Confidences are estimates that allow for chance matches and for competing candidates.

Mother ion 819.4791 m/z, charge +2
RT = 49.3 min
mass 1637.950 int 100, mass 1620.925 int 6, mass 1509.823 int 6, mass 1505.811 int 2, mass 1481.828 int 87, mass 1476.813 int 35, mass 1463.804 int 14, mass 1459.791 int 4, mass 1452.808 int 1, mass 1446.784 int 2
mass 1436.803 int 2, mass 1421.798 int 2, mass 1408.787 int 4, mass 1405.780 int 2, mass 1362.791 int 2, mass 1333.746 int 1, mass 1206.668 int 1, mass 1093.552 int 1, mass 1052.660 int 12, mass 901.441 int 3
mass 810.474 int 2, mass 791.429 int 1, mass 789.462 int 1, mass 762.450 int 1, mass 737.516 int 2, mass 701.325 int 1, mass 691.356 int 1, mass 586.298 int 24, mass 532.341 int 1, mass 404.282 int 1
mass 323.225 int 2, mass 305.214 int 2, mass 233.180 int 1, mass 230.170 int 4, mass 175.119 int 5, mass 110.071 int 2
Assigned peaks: 175.119 [y1 +R]; 586.298 [y4 +FYT]; 701.325 [y5 +D]; 901.441 [y7 +SL]; 737.516 [b1 +(tmtpro)-K(tmtpro)]; 1052.660 [b4 +SLD]; 1362.791 [b6 +FY]; 810.474 [precursor-H2O^2]; 1637.950 [precursor]; 305.214 [whole tag]
Possible identities:
#1 (tmtpro)-K(tmtpro)SLDFYTR: 99%
Mods: a TMTpro tag on the N-terminus and a TMTpro tag on K1 | Intensity explained: 45% | Backbone bonds with an ion: 5 of 7 | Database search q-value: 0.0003 | From protein: Lactoylglutathione lyase (Glo1, Q6P7Q4) | Protein's organism: Rattus norvegicus | Neutral mass: 1636.944 Da

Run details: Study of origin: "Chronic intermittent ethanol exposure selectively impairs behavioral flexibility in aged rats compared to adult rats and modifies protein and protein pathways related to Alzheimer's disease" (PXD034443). Material from Rattus norvegicus was analysed. Recorded for this sample: material: hippocampus; time: young adult (8 weeks old at start); tmt mix: ethanol gavage and water gavage rats; fraction: 15. The protease used was trypsin. The mass spectrometer used for acquisition was Q Exactive HF.